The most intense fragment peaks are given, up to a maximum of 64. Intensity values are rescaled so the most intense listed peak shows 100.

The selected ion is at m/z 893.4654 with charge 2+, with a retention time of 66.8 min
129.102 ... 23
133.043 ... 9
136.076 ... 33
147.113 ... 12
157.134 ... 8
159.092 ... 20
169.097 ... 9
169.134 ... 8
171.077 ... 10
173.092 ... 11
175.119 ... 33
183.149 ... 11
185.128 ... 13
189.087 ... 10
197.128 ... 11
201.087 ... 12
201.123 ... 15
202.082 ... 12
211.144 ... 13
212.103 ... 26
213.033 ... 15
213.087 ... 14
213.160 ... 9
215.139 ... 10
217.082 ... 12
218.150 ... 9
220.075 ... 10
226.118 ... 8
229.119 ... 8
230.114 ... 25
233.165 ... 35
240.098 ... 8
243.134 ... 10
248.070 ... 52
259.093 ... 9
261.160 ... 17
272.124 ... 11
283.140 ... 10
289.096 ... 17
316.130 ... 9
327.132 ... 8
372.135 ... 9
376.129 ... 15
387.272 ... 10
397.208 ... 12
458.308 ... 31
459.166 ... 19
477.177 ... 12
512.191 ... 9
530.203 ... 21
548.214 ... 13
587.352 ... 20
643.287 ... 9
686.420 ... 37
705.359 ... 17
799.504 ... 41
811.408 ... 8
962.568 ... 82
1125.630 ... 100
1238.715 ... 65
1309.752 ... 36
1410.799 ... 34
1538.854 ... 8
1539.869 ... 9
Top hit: SC[Carbamidomethyl]QTALYYIVEALVR (prob. 99%)
Modifications: carbamidomethylation on C2
Formula: C80H128N20O24S
Calculated mass: 1784.9131 Da
Share of listed intensity explained: 70%
Protein: Isoleucine--tRNA ligase (ileS, B6EMY6)
Position in protein: 762-776
Protein's organism: Aliivibrio salmonicida
Neutral mass: 1784.916 Da
Order not shown by the fragments: S1-C2, L13-V14
Matched peaks: 133.043 (C(cam) immonium) | 136.076 (Y immonium) | 157.134 (AL-CO internal) | 173.092 (TA internal) | 175.119 (y1) | 185.128 (AL internal) | 201.087 (EA internal) | 201.123 (VE-CO internal) | 212.103 (QT-H2O internal) | 213.160 (IV internal) | 220.075 (a2) | 229.119 (VE internal) | 230.114 (QT internal) | 248.070 (b2) | 289.096 (C[Carbamidomethyl]Q internal) | 327.132 (YY internal) | 376.129 (b3) | 387.272 (y3) | 458.308 (y4) | 459.166 (b4-H2O) | 477.177 (b4) | 530.203 (b5-H2O) | 548.214 (b5) | 587.352 (y5) | 643.287 (b6-H2O) | 686.420 (y6) | 799.504 (y7) | 962.568 (y8) | 1125.630 (y9) | 1238.715 (y10) | 1309.752 (y11) | 1410.799 (y12) | 1538.854 (y13) | 1539.869 (y13 iso1)

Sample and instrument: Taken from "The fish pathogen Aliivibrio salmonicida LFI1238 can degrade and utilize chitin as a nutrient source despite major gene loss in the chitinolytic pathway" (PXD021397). In terms of species, the sample is from Aliivibrio salmonicida LFI1238. The sample: strain: LFI1238; medium: minimal medium with 1% beta-chitin as sole carbon source; time: mid-exponential phase. The proteins were cleaved with trypsin. Precursors were fragmented using HCD; instrument: Q Exactive.